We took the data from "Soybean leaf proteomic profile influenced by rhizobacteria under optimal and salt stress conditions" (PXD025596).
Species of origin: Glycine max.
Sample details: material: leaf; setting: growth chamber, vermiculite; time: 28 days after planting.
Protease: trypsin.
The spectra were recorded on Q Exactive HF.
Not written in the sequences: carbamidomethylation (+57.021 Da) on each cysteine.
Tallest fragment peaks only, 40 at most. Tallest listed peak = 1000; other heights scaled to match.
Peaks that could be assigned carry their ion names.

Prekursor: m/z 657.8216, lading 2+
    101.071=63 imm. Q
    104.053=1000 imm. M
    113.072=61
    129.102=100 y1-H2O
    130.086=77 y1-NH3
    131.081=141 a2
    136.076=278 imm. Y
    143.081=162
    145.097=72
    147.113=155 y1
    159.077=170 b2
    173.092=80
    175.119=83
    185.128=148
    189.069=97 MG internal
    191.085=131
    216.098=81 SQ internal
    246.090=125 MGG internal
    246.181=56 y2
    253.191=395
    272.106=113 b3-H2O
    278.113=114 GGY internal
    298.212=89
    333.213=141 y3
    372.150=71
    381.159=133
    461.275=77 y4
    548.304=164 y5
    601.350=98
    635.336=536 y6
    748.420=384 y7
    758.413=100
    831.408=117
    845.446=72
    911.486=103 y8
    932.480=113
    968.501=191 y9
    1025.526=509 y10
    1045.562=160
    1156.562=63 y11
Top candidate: ASMGGYISSQSVK [99%]
Modifications: none | Chemical formula: C55H91N15O20S | Error: +0.1 ppm | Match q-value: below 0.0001 | Precursor neutral mass: 1313.629 Da | Residues the ladder does not order: A1-S2